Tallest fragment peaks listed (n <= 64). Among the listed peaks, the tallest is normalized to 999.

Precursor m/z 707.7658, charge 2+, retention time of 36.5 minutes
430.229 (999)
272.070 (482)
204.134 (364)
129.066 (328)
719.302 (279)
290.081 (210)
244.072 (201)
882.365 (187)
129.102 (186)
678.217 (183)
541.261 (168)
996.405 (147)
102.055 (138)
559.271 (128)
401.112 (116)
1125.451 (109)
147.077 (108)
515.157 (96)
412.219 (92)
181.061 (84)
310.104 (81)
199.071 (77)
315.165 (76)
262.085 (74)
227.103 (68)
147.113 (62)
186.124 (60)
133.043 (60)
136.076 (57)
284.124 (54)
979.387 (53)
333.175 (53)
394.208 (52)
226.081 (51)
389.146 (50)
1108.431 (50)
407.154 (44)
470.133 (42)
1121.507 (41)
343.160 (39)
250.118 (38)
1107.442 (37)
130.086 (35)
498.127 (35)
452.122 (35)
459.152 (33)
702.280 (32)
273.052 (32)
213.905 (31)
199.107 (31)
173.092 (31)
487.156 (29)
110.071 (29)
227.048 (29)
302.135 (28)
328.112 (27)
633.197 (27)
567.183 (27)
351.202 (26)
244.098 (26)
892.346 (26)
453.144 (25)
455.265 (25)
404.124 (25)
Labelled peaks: no assignments
Best match: no peptide assigned

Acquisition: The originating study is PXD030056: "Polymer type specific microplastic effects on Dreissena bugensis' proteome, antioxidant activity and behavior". Sample source (organism): Dreissena rostriformis bugensis. The sample was digested using trypsin. The mass spectrometer used for acquisition was Q Exactive HF-X.